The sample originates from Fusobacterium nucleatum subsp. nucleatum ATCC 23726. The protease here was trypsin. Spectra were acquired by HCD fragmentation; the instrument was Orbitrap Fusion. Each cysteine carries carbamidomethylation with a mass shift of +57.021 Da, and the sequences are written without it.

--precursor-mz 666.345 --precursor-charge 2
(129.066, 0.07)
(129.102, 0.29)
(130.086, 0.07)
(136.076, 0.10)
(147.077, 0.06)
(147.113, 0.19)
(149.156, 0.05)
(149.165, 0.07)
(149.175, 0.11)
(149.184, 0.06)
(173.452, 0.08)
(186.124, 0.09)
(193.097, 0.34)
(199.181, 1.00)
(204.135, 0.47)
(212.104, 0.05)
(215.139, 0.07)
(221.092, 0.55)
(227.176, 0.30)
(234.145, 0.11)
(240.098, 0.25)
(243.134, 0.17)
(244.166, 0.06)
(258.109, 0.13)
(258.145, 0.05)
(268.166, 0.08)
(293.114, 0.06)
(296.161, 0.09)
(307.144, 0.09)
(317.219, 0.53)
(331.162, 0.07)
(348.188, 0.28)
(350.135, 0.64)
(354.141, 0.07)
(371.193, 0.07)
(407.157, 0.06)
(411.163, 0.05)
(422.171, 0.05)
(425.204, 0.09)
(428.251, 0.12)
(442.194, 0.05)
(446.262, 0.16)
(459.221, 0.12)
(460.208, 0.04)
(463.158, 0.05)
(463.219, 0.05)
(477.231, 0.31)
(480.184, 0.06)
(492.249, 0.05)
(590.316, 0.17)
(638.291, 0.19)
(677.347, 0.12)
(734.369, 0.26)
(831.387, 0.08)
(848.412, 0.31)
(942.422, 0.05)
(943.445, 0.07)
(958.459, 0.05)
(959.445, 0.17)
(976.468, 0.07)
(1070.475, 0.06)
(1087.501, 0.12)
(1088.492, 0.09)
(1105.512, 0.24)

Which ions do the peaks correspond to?
147.11 y(1) | 234.15 y(2) | 348.19 y(3) | 477.23 y(4) | 590.32 y(5) | 677.35 y(6) | 734.37 y(7) | 848.41 y(8) | 976.47 y(9) | 1105.51 y(10) | 227.18 b(2) | 129.10 y(1)-H2O | 130.09 y(1)-NH3 | 331.16 y(3)-NH3 | 459.22 y(4)-H2O | 460.21 y(4)-NH3 | 831.39 y(8)-NH3 | 958.46 y(9)-H2O | 959.45 y(9)-NH3 | 1087.50 y(10)-H2O | 1088.49 y(10)-NH3 | 199.18 a(2) | 215.14 int IE-CO | 240.10 int EQ-H2O | 243.13 int IE | 258.11 int EQ | 258.15 int GSI | 371.19 int IEQ

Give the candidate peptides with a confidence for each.
1) LIEQNGSIENSK (prob. 99%)